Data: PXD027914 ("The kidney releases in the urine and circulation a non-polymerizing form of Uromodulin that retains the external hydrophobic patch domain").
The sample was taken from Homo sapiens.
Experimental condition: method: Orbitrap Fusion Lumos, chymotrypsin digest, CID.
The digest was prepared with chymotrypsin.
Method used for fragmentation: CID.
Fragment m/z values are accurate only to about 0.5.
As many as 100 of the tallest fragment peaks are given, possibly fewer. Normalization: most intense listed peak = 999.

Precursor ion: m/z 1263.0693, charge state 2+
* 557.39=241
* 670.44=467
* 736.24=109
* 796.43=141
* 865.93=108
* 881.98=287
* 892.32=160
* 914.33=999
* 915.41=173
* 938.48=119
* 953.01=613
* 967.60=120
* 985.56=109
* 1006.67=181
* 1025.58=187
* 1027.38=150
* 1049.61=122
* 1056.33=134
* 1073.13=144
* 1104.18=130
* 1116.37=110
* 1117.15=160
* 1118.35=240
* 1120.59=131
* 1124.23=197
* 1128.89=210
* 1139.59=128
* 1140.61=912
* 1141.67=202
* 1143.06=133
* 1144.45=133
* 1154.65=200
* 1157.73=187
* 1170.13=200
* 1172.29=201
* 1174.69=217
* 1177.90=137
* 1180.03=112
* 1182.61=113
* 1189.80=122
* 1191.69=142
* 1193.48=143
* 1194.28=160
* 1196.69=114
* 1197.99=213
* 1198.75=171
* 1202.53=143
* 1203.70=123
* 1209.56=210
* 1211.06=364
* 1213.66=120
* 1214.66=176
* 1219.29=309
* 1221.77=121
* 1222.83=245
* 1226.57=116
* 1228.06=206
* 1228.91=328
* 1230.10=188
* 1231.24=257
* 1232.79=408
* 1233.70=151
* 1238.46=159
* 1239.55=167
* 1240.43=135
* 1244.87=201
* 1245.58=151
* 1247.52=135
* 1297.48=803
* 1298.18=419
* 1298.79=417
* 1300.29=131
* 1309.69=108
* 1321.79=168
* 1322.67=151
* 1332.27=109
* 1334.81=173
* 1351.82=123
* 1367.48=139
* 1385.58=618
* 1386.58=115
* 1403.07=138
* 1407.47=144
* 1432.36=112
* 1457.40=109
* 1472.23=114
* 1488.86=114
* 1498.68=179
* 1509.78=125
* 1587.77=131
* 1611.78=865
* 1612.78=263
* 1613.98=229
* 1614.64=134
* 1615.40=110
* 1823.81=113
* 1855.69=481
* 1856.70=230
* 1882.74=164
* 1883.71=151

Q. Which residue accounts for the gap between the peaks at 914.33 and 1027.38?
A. Measured gap 113.05 versus residue mass 113.08: a match to leucine or isoleucine (L/I).

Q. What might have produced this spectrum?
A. GRTLEIPGNSDPNM[+15.9949]IPDGDFNSY
ID confidence: very high, 98%
Other contenders: none

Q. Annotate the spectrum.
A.
914.33	y8
1027.38	y9
1385.58	y12
1587.77	y14
1855.69	y17
557.39	b5
670.44	b6
938.48	b9
1025.58	b10
1140.61	b11
1351.82	b13
1498.68	b14
1611.78	b15
1823.81	b17
796.43	a8
915.41	y8 isotope
1141.67	b11 isotope
1386.58	y12 isotope
1612.78	b15 isotope
1856.70	y17 isotope

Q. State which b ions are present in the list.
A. b5, b6, b9, b10, b11, b13, b14, b15 and b17.

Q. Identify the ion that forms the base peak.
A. At m/z 914.33 the ion is y8, which denotes the last 8 residues (PDGDFNSY), charge 1+.

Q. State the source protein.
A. Complement C4-A (C4A, P0C0L4), residues 955 to 977 (not unique: other genes encoding it, 1).

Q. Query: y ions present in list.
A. y8, y9, y12, y14 and y17.